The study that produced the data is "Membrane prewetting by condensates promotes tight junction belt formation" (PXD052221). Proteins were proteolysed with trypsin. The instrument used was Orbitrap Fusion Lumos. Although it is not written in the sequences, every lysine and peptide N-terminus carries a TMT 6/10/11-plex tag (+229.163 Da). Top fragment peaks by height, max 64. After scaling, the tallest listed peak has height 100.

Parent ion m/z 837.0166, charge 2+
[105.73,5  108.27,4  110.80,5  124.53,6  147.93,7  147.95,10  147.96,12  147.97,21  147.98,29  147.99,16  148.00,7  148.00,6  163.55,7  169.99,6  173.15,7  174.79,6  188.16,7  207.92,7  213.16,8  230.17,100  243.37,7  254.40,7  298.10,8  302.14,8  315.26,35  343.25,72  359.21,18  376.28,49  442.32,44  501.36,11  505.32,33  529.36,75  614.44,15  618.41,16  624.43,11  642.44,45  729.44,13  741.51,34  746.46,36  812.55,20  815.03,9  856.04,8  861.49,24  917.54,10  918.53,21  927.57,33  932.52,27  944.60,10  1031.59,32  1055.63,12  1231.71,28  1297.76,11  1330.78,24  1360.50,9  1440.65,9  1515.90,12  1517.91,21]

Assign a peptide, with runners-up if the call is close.
LVSIVADQLEK
Probability: 99%

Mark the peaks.
y1: 376.28
y2: 505.32
y3: 618.41
y4: 746.46
y5: 861.49
y6: 932.52
y7: 1031.59
y9: 1231.71
y10: 1330.78
b1: 343.25
b2: 442.32
b3: 529.36
b4: 642.44
b5: 741.51
b6: 812.55
b7: 927.57
b8: 1055.63
b10: 1297.76
y4-NH3: 729.44
b4-H2O: 624.43
a1: 315.26
a3: 501.36
a4: 614.44
int(IV): 213.16
intact tag: 230.17

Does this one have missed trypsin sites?
No missed cleavages.